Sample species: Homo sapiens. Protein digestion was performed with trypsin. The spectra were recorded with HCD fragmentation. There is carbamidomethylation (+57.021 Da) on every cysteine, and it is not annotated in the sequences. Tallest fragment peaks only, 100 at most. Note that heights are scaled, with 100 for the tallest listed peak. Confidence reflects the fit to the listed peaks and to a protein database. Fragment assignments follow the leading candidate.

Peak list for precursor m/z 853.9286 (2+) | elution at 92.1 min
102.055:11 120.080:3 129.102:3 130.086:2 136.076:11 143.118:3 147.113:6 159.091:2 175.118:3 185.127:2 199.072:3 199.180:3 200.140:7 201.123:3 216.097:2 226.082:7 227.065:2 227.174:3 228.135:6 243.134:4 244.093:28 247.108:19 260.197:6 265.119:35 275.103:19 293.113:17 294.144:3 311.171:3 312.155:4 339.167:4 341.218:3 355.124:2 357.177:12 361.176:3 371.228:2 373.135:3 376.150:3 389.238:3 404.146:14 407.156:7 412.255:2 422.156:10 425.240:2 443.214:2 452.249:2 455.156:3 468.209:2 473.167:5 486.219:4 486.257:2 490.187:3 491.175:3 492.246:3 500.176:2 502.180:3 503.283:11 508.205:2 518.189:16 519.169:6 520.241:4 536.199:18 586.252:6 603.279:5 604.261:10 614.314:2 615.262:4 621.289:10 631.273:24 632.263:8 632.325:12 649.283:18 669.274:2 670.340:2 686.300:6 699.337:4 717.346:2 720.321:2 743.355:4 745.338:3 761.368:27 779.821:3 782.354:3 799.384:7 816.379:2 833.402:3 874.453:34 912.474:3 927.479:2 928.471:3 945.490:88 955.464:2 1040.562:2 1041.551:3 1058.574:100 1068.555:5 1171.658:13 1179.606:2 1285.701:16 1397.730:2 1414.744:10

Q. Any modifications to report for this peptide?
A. Yes - deamidation on Q9.

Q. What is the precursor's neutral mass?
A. 1705.843 Da, from (m/z − 1.00728) × 2.

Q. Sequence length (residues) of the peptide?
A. Residue count: 14.

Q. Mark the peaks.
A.
mz,ion
147.11,y1
260.20,y2
389.24,y3
503.28,y4
632.33,y5
761.37,y6
874.45,y7
945.49,y8
1058.57,y9
1171.66,y10
1285.70,y11
1414.74,y12
293.11,b2
422.16,b3
536.20,b4
649.28,b5
833.40,b7
129.10,y1-H2O
130.09,y1-NH3
371.23,y3-H2O
486.26,y4-NH3
614.31,y5-H2O
743.36,y6-H2O
927.48,y8-H2O
1040.56,y9-H2O
1041.55,y9-NH3
275.10,b2-H2O
404.15,b3-H2O
518.19,b4-H2O
519.17,b4-NH3
631.27,b5-H2O
632.26,b5-NH3
745.34,b6-NH3
816.38,b7-NH3
928.47,b8-H2O
102.06,a1
265.12,a2
508.21,a4
621.29,a5
185.13,int IA
199.18,int II-CO
200.14,int NI-CO
216.10,int EN-CO
226.08,int EN-H2O
227.17,int II
228.14,int NI
243.13,int LQ(+0.98)
244.09,int EN
339.17,int ENI-H2O
341.22,int NII
355.12,int Q(+0.98)EN-H2O
357.18,int ENI
373.14,int Q(+0.98)EN
407.16,int YEN
412.26,int NIIA
443.21,int ALQ(+0.98)E
486.22,int LQ(+0.98)EN
502.18,int Q(+0.98)ENE
520.24,int YENI
136.08,imm(Y)

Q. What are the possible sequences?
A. EYENIIALQ(+0.98)ENELK, probability 0.99

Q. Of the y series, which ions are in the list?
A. y1, y2, y3, y4, y5, y6, y7, y8, y9, y10, y11 and y12.